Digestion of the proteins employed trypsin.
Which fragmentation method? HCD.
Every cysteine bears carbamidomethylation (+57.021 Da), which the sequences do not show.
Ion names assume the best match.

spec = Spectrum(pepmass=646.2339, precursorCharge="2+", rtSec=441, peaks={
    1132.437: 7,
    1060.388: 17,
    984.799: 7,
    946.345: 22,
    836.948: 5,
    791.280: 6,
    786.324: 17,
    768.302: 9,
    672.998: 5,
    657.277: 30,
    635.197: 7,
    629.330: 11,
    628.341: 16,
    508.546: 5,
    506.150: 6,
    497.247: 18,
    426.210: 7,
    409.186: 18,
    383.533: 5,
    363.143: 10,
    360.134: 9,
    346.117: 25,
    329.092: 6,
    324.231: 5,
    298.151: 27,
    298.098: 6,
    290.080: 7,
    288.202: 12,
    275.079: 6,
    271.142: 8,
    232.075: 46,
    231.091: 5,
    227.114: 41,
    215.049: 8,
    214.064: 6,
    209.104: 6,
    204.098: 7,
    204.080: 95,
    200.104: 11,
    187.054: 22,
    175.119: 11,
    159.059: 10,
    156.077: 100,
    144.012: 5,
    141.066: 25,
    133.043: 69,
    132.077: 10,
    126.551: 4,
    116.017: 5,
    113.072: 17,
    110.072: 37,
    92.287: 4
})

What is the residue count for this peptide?
The peptide has 11 residues.

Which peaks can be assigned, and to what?
- 156.077: y1 +H
- 227.114: y2 +A
- 298.151: y3 +A
- 426.210: y4 +Q
- 497.247: y5 +A
- 657.277: y6 +C
- 786.324: y7 +E
- 946.345: y8 +C
- 1060.388: y9 +N
- 232.075: b2 +CA
- 346.117: b3 +N
- 506.150: b4 +C
- 635.197: b5 +E
- 209.104: y2-H2O
- 409.186: y4-NH3
- 768.302: y7-H2O
- 214.064: b2-H2O
- 329.092: b3-NH3
- 133.043: a1
- 204.080: a2
- 200.104: AQ internal
- 271.142: AQA internal
- 275.079: NC internal
- 290.080: CE internal
- 360.134: CAQ internal
- 110.072: H immonium

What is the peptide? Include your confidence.
1) CANCECAQAAH (high)

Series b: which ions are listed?
b2, b3, b4 and b5.

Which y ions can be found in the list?
y1, y2, y3, y4, y5, y6, y7, y8 and y9.